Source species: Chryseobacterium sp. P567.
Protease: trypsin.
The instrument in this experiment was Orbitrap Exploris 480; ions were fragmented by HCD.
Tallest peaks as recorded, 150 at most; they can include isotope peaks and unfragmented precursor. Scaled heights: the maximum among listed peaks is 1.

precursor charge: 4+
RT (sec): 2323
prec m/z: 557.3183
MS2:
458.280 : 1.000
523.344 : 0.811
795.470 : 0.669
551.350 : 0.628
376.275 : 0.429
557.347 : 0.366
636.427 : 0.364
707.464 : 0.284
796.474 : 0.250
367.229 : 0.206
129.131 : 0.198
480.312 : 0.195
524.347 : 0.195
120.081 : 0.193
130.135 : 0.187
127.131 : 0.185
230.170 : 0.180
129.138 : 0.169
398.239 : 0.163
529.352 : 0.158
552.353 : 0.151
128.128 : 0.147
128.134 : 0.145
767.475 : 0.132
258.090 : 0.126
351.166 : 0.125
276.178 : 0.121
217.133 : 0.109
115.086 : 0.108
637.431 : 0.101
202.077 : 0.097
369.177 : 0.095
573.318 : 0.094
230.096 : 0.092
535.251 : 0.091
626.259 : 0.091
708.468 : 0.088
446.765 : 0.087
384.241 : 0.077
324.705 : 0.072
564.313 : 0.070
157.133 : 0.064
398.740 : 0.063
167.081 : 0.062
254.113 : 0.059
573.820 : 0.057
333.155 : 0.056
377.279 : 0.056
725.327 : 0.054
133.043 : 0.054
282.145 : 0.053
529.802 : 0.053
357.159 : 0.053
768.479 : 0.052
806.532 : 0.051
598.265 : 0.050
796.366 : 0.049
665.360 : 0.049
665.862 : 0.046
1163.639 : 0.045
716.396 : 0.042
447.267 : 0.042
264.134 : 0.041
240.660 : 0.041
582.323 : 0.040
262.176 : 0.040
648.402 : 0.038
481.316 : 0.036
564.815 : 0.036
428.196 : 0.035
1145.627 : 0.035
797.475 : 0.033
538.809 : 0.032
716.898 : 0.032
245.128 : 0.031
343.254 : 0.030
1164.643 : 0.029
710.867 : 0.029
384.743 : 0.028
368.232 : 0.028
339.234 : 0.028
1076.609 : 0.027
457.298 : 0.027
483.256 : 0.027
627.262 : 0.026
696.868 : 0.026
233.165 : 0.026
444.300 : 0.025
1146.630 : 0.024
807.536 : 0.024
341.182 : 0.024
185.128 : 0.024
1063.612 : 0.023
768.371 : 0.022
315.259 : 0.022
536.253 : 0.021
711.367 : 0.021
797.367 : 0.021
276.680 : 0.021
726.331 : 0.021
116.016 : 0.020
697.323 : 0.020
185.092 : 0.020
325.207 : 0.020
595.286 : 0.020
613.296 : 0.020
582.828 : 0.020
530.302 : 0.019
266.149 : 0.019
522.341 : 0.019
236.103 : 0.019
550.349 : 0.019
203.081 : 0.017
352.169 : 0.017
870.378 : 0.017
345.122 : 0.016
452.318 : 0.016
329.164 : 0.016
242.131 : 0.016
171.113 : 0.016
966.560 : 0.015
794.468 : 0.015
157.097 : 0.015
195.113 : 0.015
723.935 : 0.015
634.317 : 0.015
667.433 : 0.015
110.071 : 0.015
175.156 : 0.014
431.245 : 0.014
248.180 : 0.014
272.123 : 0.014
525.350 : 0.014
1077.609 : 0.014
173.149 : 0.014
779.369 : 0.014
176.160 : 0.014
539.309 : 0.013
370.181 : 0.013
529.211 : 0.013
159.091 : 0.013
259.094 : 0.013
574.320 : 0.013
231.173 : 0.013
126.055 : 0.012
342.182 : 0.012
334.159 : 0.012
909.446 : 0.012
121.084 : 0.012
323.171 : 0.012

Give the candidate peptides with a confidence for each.
[TMT6plex]-HLAPFPPSSPC[Carbamidomethyl]VALFK[TMT6plex] [high, 99%]

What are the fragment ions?
376.275 y1 | 523.344 y2 | 262.176 y2^2 | 636.427 y3 | 707.464 y4 | 806.532 y5 | 966.560 y6 | 1063.612 y7 | 716.396 y11^2 | 367.229 b1 | 480.312 b2 | 240.660 b2^2 | 551.350 b3 | 276.178 b3^2 | 648.402 b4 | 324.705 b4^2 | 795.470 b5 | 398.239 b5^2 | 446.765 b6^2 | 1076.609 b8 | 538.809 b8^2 | 1163.639 b9 | 582.323 b9^2 | 710.867 b11^2 | 529.802 b8-18^2 | 1145.627 b9-18 | 573.318 b9-18^2 | 339.234 a1 | 452.318 a2 | 767.475 a5 | 157.097 internal-PS-28 | 157.133 internal-LA-28 | 167.081 internal-PS-18 | 171.113 internal-VA | 185.092 internal-PS | 185.128 internal-LA | 195.113 internal-PP | 217.133 internal-PF-28 | 230.096 internal-PC[Carbamidomethyl]-28 | 245.128 internal-PF | 254.113 internal-PSS-18 | 258.090 internal-PC[Carbamidomethyl] | 264.134 internal-PPS-18 | 272.123 internal-PSS | 282.145 internal-PPS | 342.182 internal-PFP | 345.122 internal-SPC[Carbamidomethyl] | 357.159 internal-PC[Carbamidomethyl]V | 369.177 internal-PPSS | 428.196 internal-PC[Carbamidomethyl]VA | 613.296 internal-PFPPSS | 626.259 internal-PPSSPC[Carbamidomethyl] | 110.071 imm. H | 120.081 imm. F | 133.043 imm. C(cam) | 230.170 cleaved tag | 127.131 reporter | 128.128 reporter | 128.134 reporter | 129.131 reporter | 129.138 reporter | 130.135 reporter | 121.084 imm. F isotope | 231.173 cleaved tag isotope | 259.094 internal-PC[Carbamidomethyl] isotope | 276.680 b3^2 isotope | 325.207 b4^2 isotope | 368.232 b1 isotope | 370.181 internal-PPSS isotope | 377.279 y1 isotope | 398.740 b5^2 isotope | 447.267 b6^2 isotope | 481.316 b2 isotope | 524.347 y2 isotope | 525.350 y2 2nd isotope | 530.302 b8-18^2 isotope | 539.309 b8^2 isotope | 552.353 b3 isotope | 573.820 b9-18^2 isotope | 574.320 b9-18^2 2nd isotope | 582.828 b9^2 isotope | 627.262 internal-PPSSPC[Carbamidomethyl] isotope | 637.431 y3 isotope | 708.468 y4 isotope | 711.367 b11^2 isotope | 716.898 y11^2 isotope | 768.479 a5 isotope | 796.474 b5 isotope | 797.475 b5 2nd isotope | 807.536 y5 isotope | 1077.609 b8 isotope | 1146.630 b9-18 isotope | 1164.643 b9 isotope

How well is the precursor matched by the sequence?
The theoretical m/z is 557.3182, which gives an error of +0.2 ppm.

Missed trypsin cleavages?
None were missed.

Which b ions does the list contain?
b1, b2, b3, b4, b5, b6, b8, b9 and b11.

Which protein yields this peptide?
BrxA/BrxB family bacilliredoxin (EG352_14525, A0A1Z3W628, Chryseobacterium indologenes), residues 88 to 103 (other genes whose proteins hold it: 3).